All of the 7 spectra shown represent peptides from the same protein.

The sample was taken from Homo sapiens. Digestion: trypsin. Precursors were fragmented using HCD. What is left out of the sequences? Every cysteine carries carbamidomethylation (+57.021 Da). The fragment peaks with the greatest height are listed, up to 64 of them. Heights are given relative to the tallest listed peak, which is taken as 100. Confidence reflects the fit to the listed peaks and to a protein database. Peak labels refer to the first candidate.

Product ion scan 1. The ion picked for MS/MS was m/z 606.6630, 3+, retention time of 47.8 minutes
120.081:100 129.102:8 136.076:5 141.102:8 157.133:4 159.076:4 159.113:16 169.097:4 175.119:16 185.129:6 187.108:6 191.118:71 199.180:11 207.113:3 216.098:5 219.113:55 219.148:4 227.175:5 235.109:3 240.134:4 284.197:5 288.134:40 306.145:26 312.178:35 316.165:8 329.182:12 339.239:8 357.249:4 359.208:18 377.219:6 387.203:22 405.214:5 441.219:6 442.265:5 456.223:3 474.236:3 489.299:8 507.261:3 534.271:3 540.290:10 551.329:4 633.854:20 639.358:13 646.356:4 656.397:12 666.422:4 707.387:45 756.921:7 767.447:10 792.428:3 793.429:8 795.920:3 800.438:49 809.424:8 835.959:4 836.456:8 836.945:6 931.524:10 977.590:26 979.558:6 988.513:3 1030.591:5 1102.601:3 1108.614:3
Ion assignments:
175.119	y(1)
312.178	y(2)
441.219	y(3)
540.290	y(4)
639.358	y(5)
767.447	y(6)
977.590	y(8)
489.299	y(8) 2+
633.854	y(11) 2+
707.387	y(12) 2+
756.921	y(13) 2+
800.438	y(14) 2+
835.959	y(15) 2+
219.113	b(2)
306.145	b(3)
405.214	b(4)
288.134	b(3)-H2O
387.203	b(4)-H2O
534.271	b(5)-H2O
191.118	a(2)
377.219	a(4)
159.076	internal AS
159.113	internal SV-CO
169.097	internal SV-H2O
187.108	internal SV
339.239	internal PLK
666.422	internal PLKVVE
120.081	immonium F
Leading candidate: FASVFGTMPLKVVEHR, near certain

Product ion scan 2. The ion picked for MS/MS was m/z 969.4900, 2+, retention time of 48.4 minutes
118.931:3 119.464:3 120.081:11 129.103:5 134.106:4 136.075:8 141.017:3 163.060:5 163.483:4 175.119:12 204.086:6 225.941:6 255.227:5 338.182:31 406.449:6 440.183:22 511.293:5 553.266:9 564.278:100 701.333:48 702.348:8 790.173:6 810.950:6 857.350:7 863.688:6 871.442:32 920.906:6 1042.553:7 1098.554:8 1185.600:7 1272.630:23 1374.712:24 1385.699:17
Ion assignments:
175.119	y(1)
338.182	y(2)
564.278	y(4)
701.333	y(5)
871.442	y(7)
1185.600	y(10)
1272.630	y(11)
440.183	b(3)
553.266	b(4)
1374.712	b(12)
120.081	immonium F
136.075	immonium Y
Leading candidate: Q[Deamidated]YFLLSSQVGLHPEYR, near certain

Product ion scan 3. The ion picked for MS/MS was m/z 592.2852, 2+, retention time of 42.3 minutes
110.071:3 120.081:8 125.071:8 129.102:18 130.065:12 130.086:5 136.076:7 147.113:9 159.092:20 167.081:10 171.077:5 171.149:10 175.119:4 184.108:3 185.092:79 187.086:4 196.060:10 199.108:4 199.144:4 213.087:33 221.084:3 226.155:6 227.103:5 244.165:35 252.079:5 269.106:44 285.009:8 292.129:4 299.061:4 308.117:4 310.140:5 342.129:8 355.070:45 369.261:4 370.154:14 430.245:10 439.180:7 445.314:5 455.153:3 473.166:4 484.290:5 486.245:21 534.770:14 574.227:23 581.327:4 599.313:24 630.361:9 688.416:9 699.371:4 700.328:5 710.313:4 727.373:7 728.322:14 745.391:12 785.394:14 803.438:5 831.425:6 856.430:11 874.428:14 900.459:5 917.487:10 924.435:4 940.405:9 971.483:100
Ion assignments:
147.113	y(1)
244.165	y(2)
430.245	y(3)
630.361	y(5)
745.391	y(6)
874.428	y(7)
971.483	y(8)
486.245	y(8) 2+
534.770	y(9) 2+
213.087	b(2)
310.140	b(3)
439.180	b(4)
940.405	b(8)
129.102	y(1)-H2O
130.086	y(1)-NH3
226.155	y(2)-H2O
727.373	y(6)-H2O
196.060	b(2)-NH3
292.129	b(3)-H2O
185.092	a(2)
199.108	internal PE-CO
227.103	internal PE
342.129	internal PED
728.322	internal PEDSLW
159.092	immonium W
Leading candidate: N[Deamidated]PPEDSLWPK, near certain

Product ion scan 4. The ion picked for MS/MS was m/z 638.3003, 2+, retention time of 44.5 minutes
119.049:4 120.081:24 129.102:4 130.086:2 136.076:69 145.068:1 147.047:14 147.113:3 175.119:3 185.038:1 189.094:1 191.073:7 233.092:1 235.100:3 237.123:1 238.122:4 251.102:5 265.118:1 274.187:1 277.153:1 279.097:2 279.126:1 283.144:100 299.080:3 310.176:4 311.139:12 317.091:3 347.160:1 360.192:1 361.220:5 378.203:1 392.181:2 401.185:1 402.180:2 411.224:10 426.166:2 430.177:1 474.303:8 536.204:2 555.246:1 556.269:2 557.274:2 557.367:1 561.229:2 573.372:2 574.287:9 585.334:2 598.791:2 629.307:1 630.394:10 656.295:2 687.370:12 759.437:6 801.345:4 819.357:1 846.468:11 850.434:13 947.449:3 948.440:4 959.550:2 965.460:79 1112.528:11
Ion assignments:
147.113	y(1)
310.176	y(2)
411.224	y(3)
574.287	y(4)
687.370	y(5)
850.434	y(6)
965.460	y(7)
1112.528	y(8)
311.139	b(2)
426.166	b(3)
129.102	y(1)-H2O
130.086	y(1)-NH3
947.449	y(7)-H2O
948.440	y(7)-NH3
283.144	a(2)
237.123	internal YT-CO
251.102	internal N[Deamidated]Y-CO
265.118	internal YT
277.153	internal YL
279.097	internal N[Deamidated]Y
360.192	internal LYT-H2O
378.203	internal LYT
392.181	internal N[Deamidated]YL
555.246	internal N[Deamidated]YLY
120.081	immonium F
136.076	immonium Y
Leading candidate: YFN[Deamidated]YLYTYK, near certain

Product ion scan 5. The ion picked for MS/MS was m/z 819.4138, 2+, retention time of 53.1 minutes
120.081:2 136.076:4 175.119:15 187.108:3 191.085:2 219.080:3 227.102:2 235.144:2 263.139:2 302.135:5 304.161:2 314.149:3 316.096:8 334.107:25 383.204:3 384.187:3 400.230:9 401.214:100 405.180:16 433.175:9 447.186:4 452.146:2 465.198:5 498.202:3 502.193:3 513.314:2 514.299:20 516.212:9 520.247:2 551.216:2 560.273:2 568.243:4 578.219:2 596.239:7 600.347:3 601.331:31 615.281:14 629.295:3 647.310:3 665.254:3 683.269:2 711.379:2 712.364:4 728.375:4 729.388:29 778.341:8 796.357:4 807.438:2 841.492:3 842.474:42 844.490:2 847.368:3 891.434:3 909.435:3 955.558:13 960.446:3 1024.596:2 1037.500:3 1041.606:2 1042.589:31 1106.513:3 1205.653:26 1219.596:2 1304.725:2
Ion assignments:
175.119	y(1)
304.161	y(2)
401.214	y(3)
514.299	y(4)
601.331	y(5)
729.388	y(6)
842.474	y(7)
955.558	y(8)
1042.589	y(9)
1205.653	y(10)
1304.725	y(11)
219.080	b(2)
334.107	b(3)
433.175	b(4)
596.239	b(5)
683.269	b(6)
796.357	b(7)
909.435	b(8)
1037.500	b(9)
383.204	y(3)-H2O
384.187	y(3)-NH3
711.379	y(6)-H2O
712.364	y(6)-NH3
316.096	b(3)-H2O
665.254	b(6)-H2O
778.341	b(7)-H2O
891.434	b(8)-H2O
1106.513	b(10)-H2O
1219.596	b(11)-H2O
191.085	a(2)
405.180	a(4)
568.243	a(5)
227.102	internal PQ[Deamidated]
235.144	internal VY-CO
263.139	internal VY
302.135	internal SDV
465.198	internal SDVY
136.076	immonium Y
Leading candidate: MSDVYSILQSIPQ[Deamidated]R, near certain

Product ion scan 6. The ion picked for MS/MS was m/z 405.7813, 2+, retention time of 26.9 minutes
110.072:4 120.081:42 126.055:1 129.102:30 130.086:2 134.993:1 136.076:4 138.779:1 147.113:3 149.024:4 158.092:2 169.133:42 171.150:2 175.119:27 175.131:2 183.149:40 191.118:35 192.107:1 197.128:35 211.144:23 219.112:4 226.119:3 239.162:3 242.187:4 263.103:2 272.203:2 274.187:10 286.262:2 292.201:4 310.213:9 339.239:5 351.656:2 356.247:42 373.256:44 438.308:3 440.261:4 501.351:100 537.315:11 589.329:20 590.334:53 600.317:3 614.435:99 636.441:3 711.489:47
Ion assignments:
175.119	y(1)
274.187	y(2)
373.256	y(3)
501.351	y(4)
614.435	y(5)
711.489	y(6)
356.247	y(6) 2+
197.128	b(2)
310.213	b(3)
438.308	b(4)
636.441	b(6)
158.092	y(1)-NH3
292.201	b(3)-H2O
211.144	b(4)-NH3 2+
169.133	a(2)
242.187	internal LK
339.239	internal PLK
Leading candidate: VPLKVVR, near certain

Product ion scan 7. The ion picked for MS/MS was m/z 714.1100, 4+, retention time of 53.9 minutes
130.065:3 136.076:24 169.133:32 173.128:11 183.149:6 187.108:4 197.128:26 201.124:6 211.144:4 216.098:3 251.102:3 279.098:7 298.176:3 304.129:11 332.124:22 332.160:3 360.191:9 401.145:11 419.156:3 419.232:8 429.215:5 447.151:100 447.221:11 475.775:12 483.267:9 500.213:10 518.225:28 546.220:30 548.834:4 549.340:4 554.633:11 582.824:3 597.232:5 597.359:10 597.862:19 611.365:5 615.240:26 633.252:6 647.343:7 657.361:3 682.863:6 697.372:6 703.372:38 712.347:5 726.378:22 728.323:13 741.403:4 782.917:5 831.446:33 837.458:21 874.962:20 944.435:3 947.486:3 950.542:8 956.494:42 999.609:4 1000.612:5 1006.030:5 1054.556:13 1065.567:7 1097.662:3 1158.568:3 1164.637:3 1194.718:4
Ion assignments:
483.267	y(5)
611.365	y(6)
837.458	y(8)
419.232	y(8) 2+
950.542	y(9)
475.775	y(9) 2+
1065.567	y(10)
1164.637	y(11)
582.824	y(11) 2+
647.343	y(12) 2+
682.863	y(13) 2+
726.378	y(14) 2+
782.917	y(15) 2+
831.446	y(16) 2+
554.633	y(16) 3+
874.962	y(17) 2+
956.494	y(18) 2+
1006.030	y(19) 2+
1054.556	y(20) 2+
703.372	y(20) 3+
332.124	b(3)
447.151	b(4)
546.220	b(5)
633.252	b(6)
947.486	y(18)-H2O 2+
615.240	b(6)-H2O
728.323	b(7)-H2O
304.129	a(3)
419.156	a(4)
518.225	a(5)
169.133	internal PV-CO
173.128	internal SI-CO
183.149	internal IP-CO
187.108	internal VS
197.128	internal PV
201.124	internal SI
211.144	internal IP
251.102	internal YS
279.098	internal YD
298.176	internal SIP
360.191	internal PVY
447.221	internal PVYS
657.361	internal PVYSPL
136.076	immonium Y
Leading candidate: [Gln->pyro-Glu]-QGYDVSIPVYSPLSAEVDLPEKGPGPR, near certain

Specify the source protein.
Exostosin-2 (EXT2, Q93063).

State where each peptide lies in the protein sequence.
QGYDVSIPVYSPLSAEVDLPEKGPGPR (224-250), QYFLLSSQVGLHPEYR (251-266), MSDVYSILQSIPQR (370-383), NPPEDSLWPK (495-504), VPLKVVR (507-513), YFNYLYTYK (603-611), FASVFGTMPLKVVEHR (680-695).

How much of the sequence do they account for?
The sequence coverage is 99 of 718 residues, equal to 14%.